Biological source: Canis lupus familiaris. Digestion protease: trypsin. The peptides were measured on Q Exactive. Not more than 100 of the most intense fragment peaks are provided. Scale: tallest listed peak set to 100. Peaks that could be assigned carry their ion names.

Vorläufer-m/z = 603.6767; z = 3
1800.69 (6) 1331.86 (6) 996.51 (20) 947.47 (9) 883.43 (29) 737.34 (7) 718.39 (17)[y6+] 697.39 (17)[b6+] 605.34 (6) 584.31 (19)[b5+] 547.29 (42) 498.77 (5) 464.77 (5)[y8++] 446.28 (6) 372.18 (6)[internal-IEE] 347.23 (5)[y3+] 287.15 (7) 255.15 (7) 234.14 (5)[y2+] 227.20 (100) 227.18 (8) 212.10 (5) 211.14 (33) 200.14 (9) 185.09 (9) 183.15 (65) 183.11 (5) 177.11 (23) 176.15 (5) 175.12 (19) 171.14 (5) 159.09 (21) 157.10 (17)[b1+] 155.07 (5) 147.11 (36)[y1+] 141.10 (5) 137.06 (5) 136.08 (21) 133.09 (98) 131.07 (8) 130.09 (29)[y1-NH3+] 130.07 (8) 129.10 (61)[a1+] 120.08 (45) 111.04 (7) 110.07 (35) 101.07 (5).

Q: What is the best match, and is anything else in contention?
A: [Carbamidomethyl]-VNNKALPSPIEEIISK
Certainty: 90%

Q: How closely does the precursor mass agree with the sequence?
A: The error is +2.2 ppm, given a calculated m/z of 603.6754.

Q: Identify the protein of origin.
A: Ig-like domain-containing protein (A0A8I3P3U9), residues 346 to 361 (not unique: other genes encoding it, 6).

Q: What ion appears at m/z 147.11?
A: m/z 147.11 is y1+: the last residue (K), charge 1+.

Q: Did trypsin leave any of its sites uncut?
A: missed=1; after K4.